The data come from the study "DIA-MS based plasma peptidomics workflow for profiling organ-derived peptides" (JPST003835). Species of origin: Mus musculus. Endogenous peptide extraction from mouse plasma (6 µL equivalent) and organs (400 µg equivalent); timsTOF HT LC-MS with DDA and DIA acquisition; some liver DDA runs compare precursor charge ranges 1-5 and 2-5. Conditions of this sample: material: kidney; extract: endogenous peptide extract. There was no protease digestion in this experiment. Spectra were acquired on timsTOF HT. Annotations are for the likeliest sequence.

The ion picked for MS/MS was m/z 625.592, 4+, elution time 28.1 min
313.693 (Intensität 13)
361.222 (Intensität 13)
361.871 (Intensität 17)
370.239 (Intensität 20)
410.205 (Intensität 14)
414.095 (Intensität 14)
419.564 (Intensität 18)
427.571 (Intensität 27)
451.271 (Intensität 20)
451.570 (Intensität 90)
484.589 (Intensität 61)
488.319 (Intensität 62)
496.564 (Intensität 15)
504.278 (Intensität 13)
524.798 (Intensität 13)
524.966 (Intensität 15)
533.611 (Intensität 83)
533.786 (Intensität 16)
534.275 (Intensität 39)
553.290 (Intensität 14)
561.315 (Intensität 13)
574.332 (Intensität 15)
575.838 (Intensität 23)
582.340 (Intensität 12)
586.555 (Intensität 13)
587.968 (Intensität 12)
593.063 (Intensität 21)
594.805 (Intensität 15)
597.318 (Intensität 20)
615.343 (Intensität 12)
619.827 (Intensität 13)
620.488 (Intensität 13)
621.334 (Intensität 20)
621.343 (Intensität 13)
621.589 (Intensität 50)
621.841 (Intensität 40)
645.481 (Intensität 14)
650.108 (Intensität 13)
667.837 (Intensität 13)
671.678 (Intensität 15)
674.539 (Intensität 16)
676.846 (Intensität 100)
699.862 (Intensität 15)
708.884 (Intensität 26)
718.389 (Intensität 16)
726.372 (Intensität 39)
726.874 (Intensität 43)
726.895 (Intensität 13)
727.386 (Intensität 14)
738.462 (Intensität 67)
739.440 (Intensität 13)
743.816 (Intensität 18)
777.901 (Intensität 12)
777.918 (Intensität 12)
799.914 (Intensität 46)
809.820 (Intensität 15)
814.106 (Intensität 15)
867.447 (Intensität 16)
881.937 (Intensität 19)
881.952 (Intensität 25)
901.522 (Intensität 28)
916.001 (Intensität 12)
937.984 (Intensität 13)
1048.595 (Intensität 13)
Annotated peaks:
488.32 → y4
738.46 → y6
901.52 → y7
451.27 → y7 2+
1048.60 → y8
524.80 → y8 2+
574.33 → y9 2+
708.88 → y12 2+
361.87 → b9 3+
676.85 → b12 2+
451.57 → b12 3+
726.37 → b13 2+
484.59 → b13 3+
799.91 → b14 2+
533.61 → b14 3+
587.97 → b15 3+
937.98 → b16 2+
361.22 → y6-NH3 2+
881.94 → y15-NH3 2+
533.79 → b9-NH3 2+
667.84 → b12-H2O 2+
621.33 → p-NH3 4+
410.21 → internal-VFY
621.59 → p-NH3 4+ isotope
621.84 → p-NH3 4+ 2nd isotope
726.87 → b13 2+ isotope
Candidate peptides:
1. RRPPGREAYPGDVFYLHSRLL (90%)
Chemical formula: C114H175N35O29 | Calculated mass: 2498.3295 Da | Share of listed intensity explained: 60% | Protein: ATP synthase F(1) complex subunit alpha, mitochondrial (Atp5f1a, Q03265) | Position in protein: 329-349 | Taxon: Mus musculus | Neutral mass: 2498.339 Da | Residues whose order the peaks leave open: R1-Y9, P10-D12, S18-L21